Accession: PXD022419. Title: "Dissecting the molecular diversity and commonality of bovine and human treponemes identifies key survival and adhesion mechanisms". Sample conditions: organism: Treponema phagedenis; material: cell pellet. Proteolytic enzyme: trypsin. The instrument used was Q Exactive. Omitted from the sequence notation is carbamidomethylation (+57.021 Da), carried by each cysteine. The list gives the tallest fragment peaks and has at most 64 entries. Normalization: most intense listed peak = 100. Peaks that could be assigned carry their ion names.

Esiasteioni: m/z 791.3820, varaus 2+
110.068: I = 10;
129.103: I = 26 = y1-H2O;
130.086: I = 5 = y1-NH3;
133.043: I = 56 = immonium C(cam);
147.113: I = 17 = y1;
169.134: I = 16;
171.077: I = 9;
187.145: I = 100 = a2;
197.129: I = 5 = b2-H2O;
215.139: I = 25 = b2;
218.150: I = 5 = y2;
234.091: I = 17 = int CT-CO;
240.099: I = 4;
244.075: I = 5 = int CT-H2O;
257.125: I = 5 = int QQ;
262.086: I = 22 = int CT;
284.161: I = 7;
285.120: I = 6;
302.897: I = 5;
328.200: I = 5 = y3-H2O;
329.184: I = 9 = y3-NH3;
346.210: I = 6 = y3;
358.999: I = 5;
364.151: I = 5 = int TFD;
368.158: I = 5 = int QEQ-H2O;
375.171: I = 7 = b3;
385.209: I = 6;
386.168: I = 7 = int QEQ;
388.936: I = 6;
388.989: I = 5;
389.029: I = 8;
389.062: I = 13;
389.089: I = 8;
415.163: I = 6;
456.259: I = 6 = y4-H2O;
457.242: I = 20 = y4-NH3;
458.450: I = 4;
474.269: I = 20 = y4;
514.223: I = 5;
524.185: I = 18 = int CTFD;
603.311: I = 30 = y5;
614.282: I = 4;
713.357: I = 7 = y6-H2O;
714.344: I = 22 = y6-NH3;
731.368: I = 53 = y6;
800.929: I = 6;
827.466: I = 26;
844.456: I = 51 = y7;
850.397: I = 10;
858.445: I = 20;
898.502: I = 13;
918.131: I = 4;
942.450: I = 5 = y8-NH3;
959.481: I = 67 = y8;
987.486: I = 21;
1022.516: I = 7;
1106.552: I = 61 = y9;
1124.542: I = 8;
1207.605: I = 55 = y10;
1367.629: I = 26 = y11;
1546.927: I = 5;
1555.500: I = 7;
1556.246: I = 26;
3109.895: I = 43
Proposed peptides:
#1 TLCTFDIQEQQAK: very strong, 99%
Mods: only the fixed ones
Elemental formula: C67H108N18O24S
Monoisotopic mass: 1580.7505 Da
Precursor mass error: -0.6 ppm
Explained intensity: 70%
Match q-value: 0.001
Observed mass: 1580.749 Da